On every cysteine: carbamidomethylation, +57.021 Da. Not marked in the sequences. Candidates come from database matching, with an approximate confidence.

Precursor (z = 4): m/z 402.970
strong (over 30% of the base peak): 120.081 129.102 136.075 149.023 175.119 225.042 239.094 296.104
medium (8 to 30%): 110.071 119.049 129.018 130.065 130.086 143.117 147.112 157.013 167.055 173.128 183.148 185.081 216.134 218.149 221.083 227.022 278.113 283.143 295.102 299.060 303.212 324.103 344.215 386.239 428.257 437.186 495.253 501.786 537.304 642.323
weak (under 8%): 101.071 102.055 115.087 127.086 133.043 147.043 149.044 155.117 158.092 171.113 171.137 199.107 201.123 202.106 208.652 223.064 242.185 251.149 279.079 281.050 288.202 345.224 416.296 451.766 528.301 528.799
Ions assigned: y1 at 175.119 | y2 at 303.212 | y3 at 416.296 | y3^2+ at 208.652 | y5^2+ at 344.215 | y8^2+ at 501.786 | y9^2+ at 537.304 | b2 at 324.103 | b3 at 437.186 | y1-NH3 at 158.092 | y9-H2O^2+ at 528.301 | a1 at 133.043 | a2 at 296.104 | Y immonium at 136.075 | y9-H2O^2+ isotope at 528.799
Best match: CYIVATVDRDLKR (confidence 0.99)
Formula: C69H117N21O21S
Calculated mass: 1607.8454 Da
Intensity explained: 26%
Bonds covered: 8 of 12
Protein's organism: Homo sapiens
Stretches of unproven order: C1-Y2, T6-D8, R9-D10

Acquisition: The sample under study is from Homo sapiens. Sample conditions: material: primary fibroblasts; treatment: untreated control; extract: nuclear protein fraction; method: LC-MS/MS Q Exactive, data-dependent, label-free. Peptides were generated by digestion with trypsin. The technique used to fragment the peptides was HCD.